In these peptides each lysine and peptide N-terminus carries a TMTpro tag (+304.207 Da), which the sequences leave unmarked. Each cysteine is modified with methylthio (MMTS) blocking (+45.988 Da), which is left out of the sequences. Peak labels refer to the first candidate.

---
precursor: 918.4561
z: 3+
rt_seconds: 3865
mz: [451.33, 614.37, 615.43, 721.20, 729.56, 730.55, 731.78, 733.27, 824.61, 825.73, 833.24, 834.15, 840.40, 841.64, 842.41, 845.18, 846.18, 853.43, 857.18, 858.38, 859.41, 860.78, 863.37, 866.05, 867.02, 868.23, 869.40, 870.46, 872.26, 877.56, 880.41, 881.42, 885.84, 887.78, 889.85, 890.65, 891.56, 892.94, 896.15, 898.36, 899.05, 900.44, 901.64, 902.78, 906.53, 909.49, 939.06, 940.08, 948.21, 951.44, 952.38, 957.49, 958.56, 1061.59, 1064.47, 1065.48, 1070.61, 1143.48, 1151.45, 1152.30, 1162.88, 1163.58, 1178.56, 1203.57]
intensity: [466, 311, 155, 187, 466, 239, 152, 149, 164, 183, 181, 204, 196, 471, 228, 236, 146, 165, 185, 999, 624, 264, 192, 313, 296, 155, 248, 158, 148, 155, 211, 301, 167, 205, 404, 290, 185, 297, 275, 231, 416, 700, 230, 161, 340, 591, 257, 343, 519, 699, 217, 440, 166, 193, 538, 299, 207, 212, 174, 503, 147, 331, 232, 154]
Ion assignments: 451.33 is y1 +K, 614.37 is y2 +Y, 729.56 is y3 +D, 858.38 is y4 +E, 957.49 is y5 +V, 1070.61 is y6 +L, 951.44 is b6, 1064.47 is b7 +L, 1178.56 is b8 +N, 899.05 is b13²⁺, 1152.30 is b17²⁺, 840.40 is y4-H2O, 889.85 is b13-H2O²⁺, 1061.59 is b16-H2O²⁺, 615.43 is y2 13C, 730.55 is y3 13C, 859.41 is y4 13C, 952.38 is b6 13C, 958.56 is y5 13C, 1065.48 is b7 13C
Peptide candidates: {"TSQNSELNN(+0.98)M(+15.99)QDLVEDYK": "50%", "TSQNSELNNM(+15.99)QDLVEDYK at M+1": "20%", "TSQNSELN(+0.98)NM(+15.99)QDLVEDYK": "10%", "TSQN(+0.98)SELNNM(+15.99)QDLVEDYK": "5%"}
Taxon: Homo sapiens; Measured neutral mass: 2752.346 Da

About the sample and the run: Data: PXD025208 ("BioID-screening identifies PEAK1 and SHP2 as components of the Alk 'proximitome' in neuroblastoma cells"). The sample under study is from Homo sapiens. Experimental condition: strain: neuroblastoma cell line expressing inducible ALK-BirA*; material: cells; extract: streptavidin pull-down of biotinylated proteins. Protein cleavage by trypsin. Fragmentation by CID; spectra measured on Orbitrap Fusion Lumos. Expect fragment mass errors of up to 0.5 m/z.